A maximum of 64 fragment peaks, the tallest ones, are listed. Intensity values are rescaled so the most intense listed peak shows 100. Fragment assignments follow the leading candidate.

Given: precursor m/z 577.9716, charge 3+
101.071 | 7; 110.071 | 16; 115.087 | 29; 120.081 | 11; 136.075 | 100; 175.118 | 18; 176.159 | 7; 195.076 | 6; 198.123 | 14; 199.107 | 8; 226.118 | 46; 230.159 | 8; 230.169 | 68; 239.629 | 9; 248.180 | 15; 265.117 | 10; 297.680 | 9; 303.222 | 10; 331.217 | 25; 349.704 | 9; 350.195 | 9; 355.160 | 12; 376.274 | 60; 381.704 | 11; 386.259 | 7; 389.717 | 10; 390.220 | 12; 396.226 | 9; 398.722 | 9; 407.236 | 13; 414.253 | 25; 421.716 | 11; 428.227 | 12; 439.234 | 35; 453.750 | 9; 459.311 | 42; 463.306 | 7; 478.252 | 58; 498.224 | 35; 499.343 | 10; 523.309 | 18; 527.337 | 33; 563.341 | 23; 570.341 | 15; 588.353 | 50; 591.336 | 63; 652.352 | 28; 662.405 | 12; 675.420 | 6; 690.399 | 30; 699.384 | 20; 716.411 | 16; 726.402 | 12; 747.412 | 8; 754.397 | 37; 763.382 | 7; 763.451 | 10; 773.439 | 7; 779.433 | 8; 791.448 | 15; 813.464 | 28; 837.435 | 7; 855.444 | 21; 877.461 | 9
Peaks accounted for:
- 376.274: y1
- 523.309: y2
- 652.352: y3
- 877.461: y5
- 439.234: y5++
- 331.217: b1
- 478.252: b2
- 591.336: b3
- 754.397: b4
- 855.444: b5
- 459.311: y2-CH4SO
- 588.353: y3-CH4SO
- 716.411: y4-CH4SO
- 763.382: y4-NH3
- 381.704: y4-H2O++
- 813.464: y5-CH4SO
- 407.236: y5-CH4SO++
- 414.253: b2-CH4SO
- 527.337: b3-CH4SO
- 690.399: b4-CH4SO
- 791.448: b5-CH4SO
- 837.435: b5-H2O
- 303.222: a1
- 563.341: a3
- 726.402: a4
- 355.160: PQE internal
- 101.071: imm(Q)
- 136.075: imm(Y)
- 230.169: whole tag
Top hit: (+229.16)-TM(+15.99)LYTPQEM(+15.99)K(+229.16)
Match probability: 99%
Modified residues: a TMT 6/10/11-plex tag on the N-terminus, oxidation on M2, oxidation on M9 and a TMT 6/10/11-plex tag on K10
Molecular formula: C70[13C]8H128N14[15N]2O23S2
Calculated monoisotopic mass: 1730.8989 Da
Mass error: -3.4 ppm
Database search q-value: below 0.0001
Neutral mass: 1730.893 Da
Residues whose order the peaks leave open: P6-Q7

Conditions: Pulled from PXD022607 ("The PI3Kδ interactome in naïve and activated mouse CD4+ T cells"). This one is from Mus musculus. Recorded for this sample: material: CD4+ T cell blasts; extract: streptavidin affinity purification; mixed: p110δ-AviTag vs control pull-down, unstimulated vs TCR-stimulated. The peptides come from proteins digested with trypsin. Mass spectrometer: Q Exactive Plus. Fragmentation method: HCD.